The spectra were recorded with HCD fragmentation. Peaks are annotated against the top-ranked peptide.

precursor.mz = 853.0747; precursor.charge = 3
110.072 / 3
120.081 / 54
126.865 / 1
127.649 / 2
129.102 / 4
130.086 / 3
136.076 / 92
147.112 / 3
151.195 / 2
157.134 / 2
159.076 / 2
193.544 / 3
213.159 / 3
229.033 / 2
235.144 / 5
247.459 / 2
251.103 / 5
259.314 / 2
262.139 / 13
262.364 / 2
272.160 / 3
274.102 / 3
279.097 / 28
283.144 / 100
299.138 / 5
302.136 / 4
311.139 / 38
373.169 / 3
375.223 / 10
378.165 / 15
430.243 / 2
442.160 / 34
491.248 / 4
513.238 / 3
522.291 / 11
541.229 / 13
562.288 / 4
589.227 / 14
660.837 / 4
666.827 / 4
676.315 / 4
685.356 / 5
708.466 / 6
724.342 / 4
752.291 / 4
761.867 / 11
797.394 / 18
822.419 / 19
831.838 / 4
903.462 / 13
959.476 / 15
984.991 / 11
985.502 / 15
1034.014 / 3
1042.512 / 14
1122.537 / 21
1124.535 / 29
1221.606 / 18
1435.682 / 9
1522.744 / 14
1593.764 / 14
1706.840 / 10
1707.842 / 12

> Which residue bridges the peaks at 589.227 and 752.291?
They sit 163.064 apart, and that matches tyrosine (Y) (residue mass 163.063).

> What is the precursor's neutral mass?
Mass (neutral) 2556.202 Da, computed as (m/z − 1.00728) × 3.

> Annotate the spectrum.
147.11	y1
262.14	y2
375.22	y3
522.29	y4
685.36	y5
822.42	y6
959.48	y7
1122.54	y8
1221.61	y9
660.84	y10++
1522.74	y12
761.87	y12++
1593.76	y13
797.39	y13++
1706.84	y14
903.46	y15++
984.99	y16++
1042.51	y17++
311.14	b2
589.23	b4
752.29	b5
1435.68	b12
129.10	y1-H2O
130.09	y1-NH3
283.14	a2
159.08	AS internal
213.16	VL internal
251.10	YD-CO internal
272.16	LAS internal
274.10	ASD internal
279.10	YD internal
302.14	SDV internal
373.17	ASDV internal
378.17	DYV internal
442.16	YYD internal
491.25	DYVL internal
541.23	YDYV internal
110.07	immonium H
120.08	immonium F
136.08	immonium Y
1707.84	y14 13C

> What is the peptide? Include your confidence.
FYYDYVLASDVVYHHYFLDK (confidence 99%)